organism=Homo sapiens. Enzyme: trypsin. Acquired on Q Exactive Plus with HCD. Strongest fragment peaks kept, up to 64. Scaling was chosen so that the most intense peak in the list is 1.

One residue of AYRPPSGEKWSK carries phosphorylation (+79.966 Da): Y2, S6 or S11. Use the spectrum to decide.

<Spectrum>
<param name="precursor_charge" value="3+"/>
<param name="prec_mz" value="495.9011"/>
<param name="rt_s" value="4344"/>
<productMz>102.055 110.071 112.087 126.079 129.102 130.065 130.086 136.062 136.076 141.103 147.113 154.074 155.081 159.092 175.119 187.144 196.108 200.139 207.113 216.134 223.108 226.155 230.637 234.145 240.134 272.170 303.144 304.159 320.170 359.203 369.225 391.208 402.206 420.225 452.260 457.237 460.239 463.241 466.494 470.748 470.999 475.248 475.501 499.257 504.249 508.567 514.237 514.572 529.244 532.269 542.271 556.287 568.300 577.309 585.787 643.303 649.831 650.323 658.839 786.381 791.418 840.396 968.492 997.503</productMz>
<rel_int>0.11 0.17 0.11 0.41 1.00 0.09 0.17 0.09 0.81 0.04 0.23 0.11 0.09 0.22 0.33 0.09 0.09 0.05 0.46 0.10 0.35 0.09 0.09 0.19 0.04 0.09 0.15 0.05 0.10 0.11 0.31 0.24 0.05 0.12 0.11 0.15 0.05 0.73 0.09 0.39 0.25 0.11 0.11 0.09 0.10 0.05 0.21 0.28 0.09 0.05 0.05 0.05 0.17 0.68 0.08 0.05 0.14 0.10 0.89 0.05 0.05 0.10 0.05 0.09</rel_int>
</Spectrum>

Fits S6, not Y2: b3^2 at 196.108 and b3 at 391.208. Evidence: y2 at 234.145 and y3 at 420.225. Fits S6. Does not fit S11. The site turns out to be S6: AYRPPS[Phospho]GEKWSK.

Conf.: high, 99%
Marked peaks: 147.113 -> y1 +K, 234.145 -> y2 +S, 420.225 -> y3 +W, 391.208 -> b3 +AYR, 196.108 -> b3^2, 129.102 -> y1-H2O, 130.086 -> y1-NH3, 216.134 -> y2-H2O, 997.503 -> y9-H3PO4, 499.257 -> y9-H3PO4^2, 577.309 -> y10-H3PO4^2, 658.839 -> y11-H3PO4^2, 840.396 -> b8-H3PO4, 968.492 -> b9-H3PO4, 207.113 -> a2, 463.241 -> precursor-H3PO4^3, 320.170 -> internal YR, 102.055 -> imm. E, 112.087 -> imm. R-NH3, 136.076 -> imm. Y, 159.092 -> imm. W